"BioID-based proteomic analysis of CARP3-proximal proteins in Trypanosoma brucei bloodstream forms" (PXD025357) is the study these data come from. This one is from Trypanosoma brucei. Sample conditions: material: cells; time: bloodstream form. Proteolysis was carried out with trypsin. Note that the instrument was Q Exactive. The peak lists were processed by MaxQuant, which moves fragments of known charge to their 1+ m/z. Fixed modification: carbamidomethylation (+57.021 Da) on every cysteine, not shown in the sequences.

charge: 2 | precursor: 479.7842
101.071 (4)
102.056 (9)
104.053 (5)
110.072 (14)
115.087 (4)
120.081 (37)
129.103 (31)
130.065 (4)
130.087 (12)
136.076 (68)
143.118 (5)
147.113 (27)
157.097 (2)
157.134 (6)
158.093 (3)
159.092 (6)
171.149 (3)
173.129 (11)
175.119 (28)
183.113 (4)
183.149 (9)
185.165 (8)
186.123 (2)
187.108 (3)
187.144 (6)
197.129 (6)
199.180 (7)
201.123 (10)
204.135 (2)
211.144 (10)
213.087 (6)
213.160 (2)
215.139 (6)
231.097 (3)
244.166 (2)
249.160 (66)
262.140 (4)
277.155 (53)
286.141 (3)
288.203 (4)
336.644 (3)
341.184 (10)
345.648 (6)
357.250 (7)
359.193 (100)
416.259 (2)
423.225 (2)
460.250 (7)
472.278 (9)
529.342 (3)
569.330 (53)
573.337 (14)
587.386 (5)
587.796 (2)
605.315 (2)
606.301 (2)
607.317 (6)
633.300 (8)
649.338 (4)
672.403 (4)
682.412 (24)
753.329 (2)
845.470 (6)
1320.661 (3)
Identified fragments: 129.103 y1-H2O; 130.087 y1-NH3; 136.076 Y immonium; 147.113 y1; 183.149 internal IP-CO; 211.144 internal IP; 213.087 internal PD; 249.160 a2; 262.140 y2; 277.155 b2; 341.184 y3-H2O; 359.193 y3; 423.225 internal PLPD; 472.278 y4; 569.330 y5; 682.412 y6; 845.470 y7
Match: IYIPLPDK - 99%
PTMs: none; Chemical formula: C47H75N9O12; Calculated monoisotopic mass: 957.5535 Da; Explained intensity: 63%; Bonds covered: 7 of 7; Order not fixed by the main ion series: none